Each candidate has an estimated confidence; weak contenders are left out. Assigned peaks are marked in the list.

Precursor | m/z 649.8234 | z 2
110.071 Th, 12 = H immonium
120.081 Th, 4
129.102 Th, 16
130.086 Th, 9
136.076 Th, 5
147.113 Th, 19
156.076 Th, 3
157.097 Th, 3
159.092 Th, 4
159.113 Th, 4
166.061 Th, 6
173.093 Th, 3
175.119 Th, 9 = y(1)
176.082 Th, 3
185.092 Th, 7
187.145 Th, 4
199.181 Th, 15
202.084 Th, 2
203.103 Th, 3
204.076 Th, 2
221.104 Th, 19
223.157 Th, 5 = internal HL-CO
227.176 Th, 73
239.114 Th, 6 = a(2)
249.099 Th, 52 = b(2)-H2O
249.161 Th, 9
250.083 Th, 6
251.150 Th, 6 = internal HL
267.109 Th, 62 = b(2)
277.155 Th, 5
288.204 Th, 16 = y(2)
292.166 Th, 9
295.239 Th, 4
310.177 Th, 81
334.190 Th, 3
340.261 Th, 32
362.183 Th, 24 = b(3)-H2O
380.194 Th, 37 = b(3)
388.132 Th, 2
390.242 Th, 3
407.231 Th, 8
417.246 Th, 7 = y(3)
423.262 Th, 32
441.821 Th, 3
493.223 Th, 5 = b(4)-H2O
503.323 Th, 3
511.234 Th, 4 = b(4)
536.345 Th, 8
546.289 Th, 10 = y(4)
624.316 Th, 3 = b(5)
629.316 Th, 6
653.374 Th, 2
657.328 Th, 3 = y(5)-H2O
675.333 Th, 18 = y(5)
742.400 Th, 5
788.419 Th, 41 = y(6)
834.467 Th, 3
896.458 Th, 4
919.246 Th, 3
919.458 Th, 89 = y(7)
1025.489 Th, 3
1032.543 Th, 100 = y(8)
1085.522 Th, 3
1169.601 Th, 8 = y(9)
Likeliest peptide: EHLMLEEELR
Assignment confidence: confident, 99%
Formula: C55H91N15O19S; Monoisotopic mass: 1297.6336 Da; Bonds covered: 9 of 9; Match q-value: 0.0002; From protein: Desmoplakin (DSP, P15924); Protein positions: 1716-1725; Taxon: Homo sapiens; Order not fixed by the main ion series: none

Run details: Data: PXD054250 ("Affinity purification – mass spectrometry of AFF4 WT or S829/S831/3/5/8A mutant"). Derived from Homo sapiens. Sample conditions: strain: HEK293T; material: cells; treatment: insulin; dose: 100 nM; time: 30 min; extract: anti-FLAG immunoprecipitation. Digest: trypsin. The instrument in this experiment was Orbitrap Fusion Lumos. Charge deconvolution was applied to those fragments whose charge was readable.